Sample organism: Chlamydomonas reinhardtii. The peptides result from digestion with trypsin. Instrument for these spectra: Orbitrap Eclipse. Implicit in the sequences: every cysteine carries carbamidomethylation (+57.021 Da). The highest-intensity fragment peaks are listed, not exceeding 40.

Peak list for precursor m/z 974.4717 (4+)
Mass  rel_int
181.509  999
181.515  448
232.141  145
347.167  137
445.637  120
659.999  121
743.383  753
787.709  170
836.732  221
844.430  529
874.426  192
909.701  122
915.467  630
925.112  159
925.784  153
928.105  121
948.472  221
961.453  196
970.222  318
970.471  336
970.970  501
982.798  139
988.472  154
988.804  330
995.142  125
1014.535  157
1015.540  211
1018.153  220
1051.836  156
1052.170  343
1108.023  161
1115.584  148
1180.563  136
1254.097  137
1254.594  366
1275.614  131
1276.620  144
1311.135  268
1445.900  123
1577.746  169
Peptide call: YKHTGPGILSM(ox)ANAGPNTNGSQFFICTVATPWLDGR (confidence 0.90)
Modifications: oxidation on M11 | Chemical formula: C172H260N48O52S2 | Explained intensity: 46% | Bonds covered: 12 of 35 | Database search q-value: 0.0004 | From protein: Peptidyl-prolyl cis-trans isomerase (CHLRE_12g495951v5, A8JDL5) | Location: 125-160 | Protein's organism: Chlamydomonas reinhardtii | Neutral mass: 3893.858 Da
Peak assignments: 232.14 -> y2, 347.17 -> y3, 743.38 -> y6, 844.43 -> y7, 915.47 -> y8, 970.22 -> precursor-NH3 4+, 970.47 -> precursor-NH3 4+ M+1, 970.97 -> b19 2+, 1014.54 -> y9, 1115.58 -> y10, 1180.56 -> b23 2+, 1254.10 -> b24 2+, 1254.59 -> b24 2+ M+1, 1275.61 -> y11, 1276.62 -> y11 M+1, 1577.75 -> y29 2+